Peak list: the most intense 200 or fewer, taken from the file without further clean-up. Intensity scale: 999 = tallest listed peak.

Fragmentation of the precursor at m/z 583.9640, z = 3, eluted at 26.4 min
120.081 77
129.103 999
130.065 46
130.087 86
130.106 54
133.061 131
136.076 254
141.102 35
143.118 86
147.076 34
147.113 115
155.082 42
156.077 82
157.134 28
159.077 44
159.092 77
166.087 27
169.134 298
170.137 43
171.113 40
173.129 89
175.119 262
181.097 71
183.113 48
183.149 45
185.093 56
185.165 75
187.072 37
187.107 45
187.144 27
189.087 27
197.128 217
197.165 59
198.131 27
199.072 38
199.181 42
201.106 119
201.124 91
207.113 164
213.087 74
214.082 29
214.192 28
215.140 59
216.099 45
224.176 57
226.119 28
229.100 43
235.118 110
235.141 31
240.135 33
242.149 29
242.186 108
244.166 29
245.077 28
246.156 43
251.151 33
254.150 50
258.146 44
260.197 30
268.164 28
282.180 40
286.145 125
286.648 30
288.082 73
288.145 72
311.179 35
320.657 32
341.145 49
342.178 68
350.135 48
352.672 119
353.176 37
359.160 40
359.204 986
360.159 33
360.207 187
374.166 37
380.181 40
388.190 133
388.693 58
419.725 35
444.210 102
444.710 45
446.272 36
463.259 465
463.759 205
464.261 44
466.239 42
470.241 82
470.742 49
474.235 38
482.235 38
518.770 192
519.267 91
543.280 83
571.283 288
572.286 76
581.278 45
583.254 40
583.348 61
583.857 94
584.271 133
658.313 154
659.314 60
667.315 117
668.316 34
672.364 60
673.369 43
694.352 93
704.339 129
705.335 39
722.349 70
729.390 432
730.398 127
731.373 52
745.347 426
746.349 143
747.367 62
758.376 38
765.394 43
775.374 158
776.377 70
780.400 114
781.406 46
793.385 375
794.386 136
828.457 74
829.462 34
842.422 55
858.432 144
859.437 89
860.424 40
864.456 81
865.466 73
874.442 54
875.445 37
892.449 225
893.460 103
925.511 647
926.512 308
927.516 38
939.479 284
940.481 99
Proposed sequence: HPAVSETAVISSPDPSR
P(correct): 99%
Alternative assignments: n/a
Precursor mass error: +0.5 ppm
Bond coverage: 10 of 16
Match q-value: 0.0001
From protein: Acyl-coenzyme A synthetase ACSM2, mitochondrial (Acsm2, Q8K0L3)
Observed mass: 1748.870 Da
Peptide ends: one end was not made by the enzyme
Residues whose order the peaks leave open: H1-P2, A3-T7, P15-S16
Annotated peaks:
359.204 y3
745.347 y7
793.385 b8
571.283 y5
939.479 y9-H2O
175.119 y1
892.449 b9
360.207 y3 13C
775.374 b8-H2O
658.313 y6
858.432 y8
746.349 y7 13C
794.386 b8 13C
388.190 b8-H2O++
704.339 b7-H2O
286.145 y5++
352.672 b7-H2O++
235.118 b2
893.460 b9 13C
940.481 y9-H2O 13C
694.352 a7
859.437 y8 13C
470.241 y9-H2O++
864.456 a9
572.286 y5 13C
865.466 a9 13C
288.145 b3-H2O
722.349 b7
776.377 b8-H2O 13C
342.178 y3-NH3
659.314 y6 13C
388.693 b8-H2O++ 13C
874.442 b9-H2O
470.742 y9-H2O++ 13C
258.146 internal AVS
765.394 a8
758.376 y15++
474.235 y4
353.176 b7-H2O++ 13C
875.445 parent++
240.135 internal AVS-H2O
320.657 y6-H2O++
286.648 y5++ 13C
268.164 internal PAV

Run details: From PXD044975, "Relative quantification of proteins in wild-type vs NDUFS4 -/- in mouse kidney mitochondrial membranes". Organism(s): Mus musculus. The sample: material: kidney mitochondrial membranes; genotype: Ndufs4 knockout (-/-); health: Leigh syndrome model; time: age 4-5 weeks. Digested with trypsin. How were the spectra acquired? On Q Exactive HF, using HCD.